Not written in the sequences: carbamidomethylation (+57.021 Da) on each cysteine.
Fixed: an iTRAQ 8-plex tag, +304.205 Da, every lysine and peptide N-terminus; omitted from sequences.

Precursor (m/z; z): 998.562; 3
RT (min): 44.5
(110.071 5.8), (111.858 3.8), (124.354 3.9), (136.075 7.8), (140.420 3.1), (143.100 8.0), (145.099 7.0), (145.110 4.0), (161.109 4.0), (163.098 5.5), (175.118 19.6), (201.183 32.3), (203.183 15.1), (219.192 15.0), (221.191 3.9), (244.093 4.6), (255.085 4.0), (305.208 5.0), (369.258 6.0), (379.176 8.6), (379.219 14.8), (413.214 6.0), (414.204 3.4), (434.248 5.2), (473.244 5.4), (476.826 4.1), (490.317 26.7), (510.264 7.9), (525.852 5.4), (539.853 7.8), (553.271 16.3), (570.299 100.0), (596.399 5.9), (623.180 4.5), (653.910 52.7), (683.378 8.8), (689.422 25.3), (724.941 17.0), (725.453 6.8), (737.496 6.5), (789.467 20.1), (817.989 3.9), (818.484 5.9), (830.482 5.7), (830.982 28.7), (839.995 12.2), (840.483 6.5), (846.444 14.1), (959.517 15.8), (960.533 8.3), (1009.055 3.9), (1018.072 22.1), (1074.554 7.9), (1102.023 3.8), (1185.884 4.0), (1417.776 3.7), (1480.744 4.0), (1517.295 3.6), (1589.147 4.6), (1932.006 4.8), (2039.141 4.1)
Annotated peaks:
136.075  imm. Y
175.118  y1
244.093  internal-QD
369.258  b1²⁺
473.244  y4
490.317  b3²⁺
539.853  b4²⁺
553.271  y5-NH3
570.299  y5
596.399  b5²⁺
653.910  b6²⁺
683.378  y6
689.422  b7²⁺
724.941  b8²⁺
789.467  b9²⁺
830.982  b10-H2O²⁺
839.995  b10²⁺
846.444  y7
959.517  y8
1009.055  b13-H2O²⁺
1018.072  b13²⁺
1074.554  y9
Peptide: KLEVLDAAETLQDLYIPPSNR 99%
PTMs: only the fixed ones
Monoisotopic mass: 2992.6695 Da
Share of listed intensity explained: 63%
Backbone bonds with an ion: 16 of 20
Observed mass: 2992.664 Da
Order not shown by the fragments: L2-E3, L11-Q12, P18-N20

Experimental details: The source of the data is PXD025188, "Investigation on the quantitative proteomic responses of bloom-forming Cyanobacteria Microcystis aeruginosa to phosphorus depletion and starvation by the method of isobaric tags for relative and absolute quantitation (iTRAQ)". organism=Microcystis aeruginosa. Conditions of this sample: strain: FACHB-905; material: cells; medium: BG-11 with varied phosphorus; time: 7 days; mixed conditions: phosphorus 5.4 mg/L (2 replicates), 0.054 mg/L (3 replicates), 0 mg/L (3 replicates); fraction: SCX fraction 10. The protease here was trypsin. Instrument: Q Exactive HF, HCD.